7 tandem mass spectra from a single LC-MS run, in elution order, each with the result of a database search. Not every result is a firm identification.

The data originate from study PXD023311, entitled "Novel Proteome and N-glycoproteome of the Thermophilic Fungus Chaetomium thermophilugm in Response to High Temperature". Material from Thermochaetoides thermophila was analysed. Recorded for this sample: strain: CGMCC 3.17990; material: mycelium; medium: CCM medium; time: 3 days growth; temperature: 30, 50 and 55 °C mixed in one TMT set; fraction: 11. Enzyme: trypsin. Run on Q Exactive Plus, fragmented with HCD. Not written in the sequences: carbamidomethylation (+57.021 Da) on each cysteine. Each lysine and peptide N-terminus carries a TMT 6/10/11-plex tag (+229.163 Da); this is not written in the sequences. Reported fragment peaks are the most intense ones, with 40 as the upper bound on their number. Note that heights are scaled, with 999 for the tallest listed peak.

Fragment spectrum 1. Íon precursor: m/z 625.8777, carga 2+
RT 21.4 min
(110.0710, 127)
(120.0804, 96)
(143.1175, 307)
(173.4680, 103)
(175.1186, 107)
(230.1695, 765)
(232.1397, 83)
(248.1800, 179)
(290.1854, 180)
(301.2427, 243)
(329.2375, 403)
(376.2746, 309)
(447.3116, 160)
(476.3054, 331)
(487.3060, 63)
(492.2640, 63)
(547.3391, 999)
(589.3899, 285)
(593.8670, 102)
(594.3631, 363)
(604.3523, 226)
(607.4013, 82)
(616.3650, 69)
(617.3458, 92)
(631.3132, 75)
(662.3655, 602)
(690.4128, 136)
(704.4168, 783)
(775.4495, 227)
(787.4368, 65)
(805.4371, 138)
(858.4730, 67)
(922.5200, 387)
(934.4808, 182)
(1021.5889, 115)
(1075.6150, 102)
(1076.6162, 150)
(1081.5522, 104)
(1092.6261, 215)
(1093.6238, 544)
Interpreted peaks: 376.2746 [y1 +K], 547.3391 [y3 +GN], 662.3655 [y4 +N(deam)], 775.4495 [y5 +L], 922.5200 [y6 +F], 329.2375 [b1 +V], 476.3054 [b2 +F], 589.3899 [b3 +L], 704.4168 [b4 +N(deam)], 301.2427 [a1], 120.0804 [immonium F], 230.1695 [tag ion]
Candidate: VFLN(deam)GNK
Estimated probability: 0.99
Modified residues: deamidation on N4
Explained intensity: 56%
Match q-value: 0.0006
From protein: Formyltetrahydrofolate deformylase-like protein (CTHT_0010500, G0S0M1)
Protein's organism: Chaetomium thermophilum

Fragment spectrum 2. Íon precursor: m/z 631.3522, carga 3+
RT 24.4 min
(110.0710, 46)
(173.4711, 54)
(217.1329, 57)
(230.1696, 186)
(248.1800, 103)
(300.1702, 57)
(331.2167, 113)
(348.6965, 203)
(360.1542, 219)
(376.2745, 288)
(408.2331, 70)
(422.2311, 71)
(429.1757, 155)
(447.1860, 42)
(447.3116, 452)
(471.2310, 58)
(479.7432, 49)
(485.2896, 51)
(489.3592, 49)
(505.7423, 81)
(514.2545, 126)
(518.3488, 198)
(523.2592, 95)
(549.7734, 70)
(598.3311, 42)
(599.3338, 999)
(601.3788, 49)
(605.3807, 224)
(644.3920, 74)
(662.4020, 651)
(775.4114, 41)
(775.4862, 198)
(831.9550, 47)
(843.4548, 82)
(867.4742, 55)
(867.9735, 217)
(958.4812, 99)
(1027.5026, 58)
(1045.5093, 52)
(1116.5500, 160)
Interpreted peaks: 376.2745 [y1 +K], 447.3116 [y2 +A], 518.3488 [y3 +A], 605.3807 [y4 +S], 662.4020 [y5 +G], 775.4862 [y6 +L], 598.3311 [y10^2], 331.2167 [b1 +T], 485.2896 [b3 +PG], 599.3338 [b4 +N], 843.4548 [b6 +PF], 958.4812 [b7 +D], 1045.5093 [b8 +S], 1116.5500 [b9 +A], 644.3920 [y5-H2O], 1027.5026 [b8-H2O], 360.1542 [int PFD], 447.1860 [int PFDS], 230.1696 [tag ion]
Candidate: TPGNPFDSALGSAAK via the M+1 peak
Estimated probability: 0.90
Modified residues: only the fixed ones
Explained intensity: 71%
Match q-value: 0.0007
From protein: Translation initiation factor (CTHT_0065560, G0SG98)
Protein's organism: Chaetomium thermophilum

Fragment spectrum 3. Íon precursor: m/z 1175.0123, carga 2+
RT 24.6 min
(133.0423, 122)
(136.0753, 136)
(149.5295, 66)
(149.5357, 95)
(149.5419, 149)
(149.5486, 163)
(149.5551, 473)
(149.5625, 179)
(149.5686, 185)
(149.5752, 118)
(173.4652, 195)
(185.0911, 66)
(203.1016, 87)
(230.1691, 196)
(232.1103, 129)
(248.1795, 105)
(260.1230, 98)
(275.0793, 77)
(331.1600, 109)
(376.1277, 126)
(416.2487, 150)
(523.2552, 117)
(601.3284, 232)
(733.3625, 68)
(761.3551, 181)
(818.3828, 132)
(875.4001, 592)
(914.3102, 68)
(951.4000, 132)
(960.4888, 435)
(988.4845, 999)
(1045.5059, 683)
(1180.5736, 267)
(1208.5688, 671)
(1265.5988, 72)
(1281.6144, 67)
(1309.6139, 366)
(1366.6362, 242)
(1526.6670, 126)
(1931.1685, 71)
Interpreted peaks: 416.2487 [b1 +W], 601.3284 [b3 +GQ], 761.3551 [b4 +C], 818.3828 [b5 +G], 875.4001 [b6 +G], 988.4845 [b7 +I], 1045.5059 [b8 +G], 1208.5688 [b9 +Y], 1309.6139 [b10 +T], 1366.6362 [b11 +G], 1526.6670 [b12 +C], 203.1016 [y2-H2O], 260.1230 [y3-H2O], 331.1600 [y4-H2O], 733.3625 [a4], 960.4888 [a7], 1180.5736 [a9], 1281.6144 [a10], 275.0793 [int NC], 376.1277 [int CTN], 133.0423 [immonium C(cam)], 136.0753 [immonium Y], 230.1691 [tag ion]
Candidate: WGQCGGIGYTGCTNCVAGTT
Estimated probability: 0.99
Modified residues: only the fixed ones
Explained intensity: 72%
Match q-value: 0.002
From protein: Glucanase (CTHT_0031000, G0S477)
Protein's organism: Chaetomium thermophilum

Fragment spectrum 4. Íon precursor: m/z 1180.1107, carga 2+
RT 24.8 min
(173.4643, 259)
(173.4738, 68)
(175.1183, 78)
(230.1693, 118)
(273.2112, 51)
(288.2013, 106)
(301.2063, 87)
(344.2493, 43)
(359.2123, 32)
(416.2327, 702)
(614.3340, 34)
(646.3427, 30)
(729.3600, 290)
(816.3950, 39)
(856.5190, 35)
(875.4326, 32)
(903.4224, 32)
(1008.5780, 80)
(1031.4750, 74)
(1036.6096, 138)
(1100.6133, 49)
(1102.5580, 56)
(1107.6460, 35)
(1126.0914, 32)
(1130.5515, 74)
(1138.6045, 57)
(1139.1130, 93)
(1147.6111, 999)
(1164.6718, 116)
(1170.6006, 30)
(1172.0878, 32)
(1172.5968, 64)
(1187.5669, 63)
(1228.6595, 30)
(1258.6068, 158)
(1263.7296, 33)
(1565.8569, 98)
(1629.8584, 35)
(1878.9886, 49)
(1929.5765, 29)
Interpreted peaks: 175.1183 [y1 +R], 288.2013 [y2 +L], 856.5190 [y8], 1100.6133 [y10 +PM(ox)], 1228.6595 [y12 +GA], 1629.8584 [y16], 301.2063 [b1 +A], 416.2327 [b2 +D], 614.3340 [b4 +PT], 729.3600 [b5 +D], 816.3950 [b6 +S], 903.4224 [b7 +S], 1031.4750 [b8 +Q], 1130.5515 [b9 +V], 1187.5669 [b10 +G], 1258.6068 [b11 +A], 1036.6096 [y10-CH4SO], 1107.6460 [y11-CH4SO], 1164.6718 [y12-CH4SO], 1263.7296 [y13-CH4SO], 1565.8569 [y16-CH4SO], 1878.9886 [y19-CH4SO], 273.2112 [a1], 875.4326 [a7], 1102.5580 [a9], 1147.6111 [precursor-CH4SO^2], 1170.6006 [precursor-H2O^2], 230.1693 [tag ion]
Candidate: ADPTDSSQVGAPM(ox)AGVLVELR via the M+1 peak
Estimated probability: 0.99
Modified residues: oxidation on M13
Explained intensity: 82%
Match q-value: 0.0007
From protein: Pyruvate carboxylase (CTHT_0073000, G0SHQ5)
Protein's organism: Chaetomium thermophilum

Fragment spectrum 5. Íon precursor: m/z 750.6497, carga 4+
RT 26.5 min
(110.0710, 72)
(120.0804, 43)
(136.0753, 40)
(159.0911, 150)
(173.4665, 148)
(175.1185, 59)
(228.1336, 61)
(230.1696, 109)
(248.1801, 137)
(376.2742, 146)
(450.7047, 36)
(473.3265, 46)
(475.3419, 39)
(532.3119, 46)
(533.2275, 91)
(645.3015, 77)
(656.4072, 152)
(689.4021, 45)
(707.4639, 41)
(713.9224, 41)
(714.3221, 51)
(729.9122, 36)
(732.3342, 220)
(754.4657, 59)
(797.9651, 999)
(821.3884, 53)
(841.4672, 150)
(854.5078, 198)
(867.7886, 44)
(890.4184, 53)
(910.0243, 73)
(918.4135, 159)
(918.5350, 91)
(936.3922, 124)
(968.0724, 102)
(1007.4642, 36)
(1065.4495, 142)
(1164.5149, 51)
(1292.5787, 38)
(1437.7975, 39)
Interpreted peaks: 175.1185 [y1 +R], 841.4672 [y7], 656.4072 [y9^2 +LK], 713.9224 [y10^2 +D], 797.9651 [y12^2 +PA], 532.3119 [y12^3], 854.5078 [y13^2 +I], 918.5350 [y14^2 +Q], 968.0724 [y15^2 +V], 645.3015 [b4], 732.3342 [b5 +S], 918.4135 [b6 +W], 1065.4495 [b7 +M(ox)], 1164.5149 [b8 +V], 1292.5787 [b9 +Q], 910.0243 [y14-NH3^2], 714.3221 [b5-H2O], 890.4184 [a6], 228.1336 [int VQ], 754.4657 [int PADLK], 110.0710 [immonium H], 136.0753 [immonium Y], 159.0911 [immonium W], 230.1696 [tag ion]
Candidate: EN(deam)GNSWM(ox)VQIPADLKPGHYVLR
Estimated probability: 0.80
Close rivals: ENGN(deam)SWM(ox)VQIPADLKPGHYVLR (0.15)
From protein: lytic cellulose monooxygenase (C4-dehydrogenating) (CTHT_0025030, G0S5P8)
Protein's organism: Chaetomium thermophilum

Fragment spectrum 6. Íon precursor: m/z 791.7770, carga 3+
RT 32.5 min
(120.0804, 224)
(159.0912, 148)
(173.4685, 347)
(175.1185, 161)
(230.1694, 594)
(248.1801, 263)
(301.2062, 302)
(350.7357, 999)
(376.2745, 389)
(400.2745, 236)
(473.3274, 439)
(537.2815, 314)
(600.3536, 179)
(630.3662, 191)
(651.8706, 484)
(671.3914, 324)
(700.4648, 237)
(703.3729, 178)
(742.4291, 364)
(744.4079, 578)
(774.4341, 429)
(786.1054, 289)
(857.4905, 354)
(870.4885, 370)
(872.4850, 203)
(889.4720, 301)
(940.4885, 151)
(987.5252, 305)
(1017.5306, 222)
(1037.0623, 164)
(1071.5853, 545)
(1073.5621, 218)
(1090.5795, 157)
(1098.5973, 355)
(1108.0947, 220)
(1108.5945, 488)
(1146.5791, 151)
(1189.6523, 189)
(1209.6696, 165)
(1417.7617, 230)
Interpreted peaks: 376.2745 [y1 +K], 473.3274 [y2 +P], 700.4648 [y4 +AR], 350.7357 [y4^2], 1090.5795 [y7 +W(diox)GD], 1189.6523 [y8 +V], 651.8706 [y9^2 +I], 1417.7617 [y10 +D], 872.4850 [y13^2 +NLV], 987.5252 [y15^2 +TE], 1037.0623 [y16^2 +V], 301.2062 [b1 +A], 400.2745 [b2 +V], 630.3662 [b4 +TE], 744.4079 [b5 +N], 857.4905 [b6 +L], 1071.5853 [b8 +VD], 1073.5621 [y7-NH3], 537.2815 [y7-NH3^2], 786.1054 [precursor-NH3^3], 159.0912 [immonium W], 230.1694 [tag ion]
Candidate: AVTENLVDIVW(diox)GDARPK
Estimated probability: 0.85
Modified residues: dioxidation on W11
Explained intensity: 61%
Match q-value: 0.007
From protein: Probable Xaa-Pro aminopeptidase P (CTHT_0022480, G0S4E0)
Protein's organism: Chaetomium thermophilum

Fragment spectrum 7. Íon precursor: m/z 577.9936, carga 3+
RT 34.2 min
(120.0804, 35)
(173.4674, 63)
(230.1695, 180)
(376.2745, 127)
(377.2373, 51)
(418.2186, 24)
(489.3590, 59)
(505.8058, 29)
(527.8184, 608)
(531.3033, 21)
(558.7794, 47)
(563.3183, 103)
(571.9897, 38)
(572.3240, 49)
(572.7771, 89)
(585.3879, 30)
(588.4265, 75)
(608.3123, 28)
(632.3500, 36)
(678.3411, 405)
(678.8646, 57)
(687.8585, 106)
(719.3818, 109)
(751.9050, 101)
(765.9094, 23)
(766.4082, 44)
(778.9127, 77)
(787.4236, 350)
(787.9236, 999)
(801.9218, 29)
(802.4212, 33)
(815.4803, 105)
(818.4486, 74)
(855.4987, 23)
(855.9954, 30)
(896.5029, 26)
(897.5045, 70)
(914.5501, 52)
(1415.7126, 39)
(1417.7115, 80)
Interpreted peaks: 376.2745 [y1 +K], 489.3590 [y2 +L], 588.4265 [y3 +V], 527.8184 [y7^2], 377.2373 [b1 +F], 563.3183 [b2 +W], 678.3411 [b3 +D], 571.9897 [precursor-H2O^3], 120.0804 [immonium F], 230.1695 [tag ion], 572.3240 [precursor-H2O^3 13C]
Candidate: FWDLTTEVLK + a sodium ion in place of a proton (+21.982 Da) (site open)
Estimated probability: 0.90
From protein: Putative nitroreductase family protein (CTHT_0068060, G0SGZ0)
Protein's organism: Chaetomium thermophilum